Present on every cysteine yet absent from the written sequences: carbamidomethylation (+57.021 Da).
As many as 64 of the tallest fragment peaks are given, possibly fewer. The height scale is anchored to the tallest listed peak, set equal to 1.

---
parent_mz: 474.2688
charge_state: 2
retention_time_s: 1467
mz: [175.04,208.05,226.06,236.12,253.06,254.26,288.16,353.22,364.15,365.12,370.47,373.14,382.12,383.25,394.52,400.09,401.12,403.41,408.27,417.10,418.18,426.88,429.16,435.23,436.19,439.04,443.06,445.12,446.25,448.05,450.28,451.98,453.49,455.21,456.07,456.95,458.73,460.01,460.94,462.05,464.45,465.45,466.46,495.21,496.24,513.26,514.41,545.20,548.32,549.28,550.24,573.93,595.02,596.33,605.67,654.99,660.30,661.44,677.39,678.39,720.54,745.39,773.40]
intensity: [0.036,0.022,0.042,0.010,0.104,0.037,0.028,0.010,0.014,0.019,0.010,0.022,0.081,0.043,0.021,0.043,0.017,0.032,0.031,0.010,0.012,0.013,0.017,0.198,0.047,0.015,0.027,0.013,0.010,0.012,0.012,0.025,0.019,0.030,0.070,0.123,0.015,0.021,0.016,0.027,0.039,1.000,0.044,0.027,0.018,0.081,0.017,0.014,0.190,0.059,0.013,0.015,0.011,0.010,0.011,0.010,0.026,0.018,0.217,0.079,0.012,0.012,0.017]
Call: (fo)-NKEIFLR - probable, 85%
Formula: C43H70N12O12
Precursor error: -0.6 ppm
Bonds covered: 6 of 6
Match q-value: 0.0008
Peak assignments: 175.04 y1, 288.16 y2, 435.23 y3, 548.32 y4, 677.39 y5, 403.41 y6(2+), 400.09 b3, 513.26 b4, 253.06 b2-H2O, 382.12 b3-H2O, 495.21 b4-H2O, 465.45 prec-H2O(2+), 436.19 y3 isotope, 514.41 b4 isotope, 549.28 y4 isotope, 678.39 y5 isotope

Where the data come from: Sampled organism(s): Homo sapiens. Conditions of this sample: material: cells; genotype: Flag-p62 K264Q (acetylation-mimic) expression; treatment: pull-down bait Flag-p62-K264Q; extract: Flag-M2 affinity purification. Proteins were cut into peptides with trypsin. Which instrument and fragmentation? LTQ Orbitrap Elite and CID. Fragment masses are of low resolution, good to about 0.5 m/z.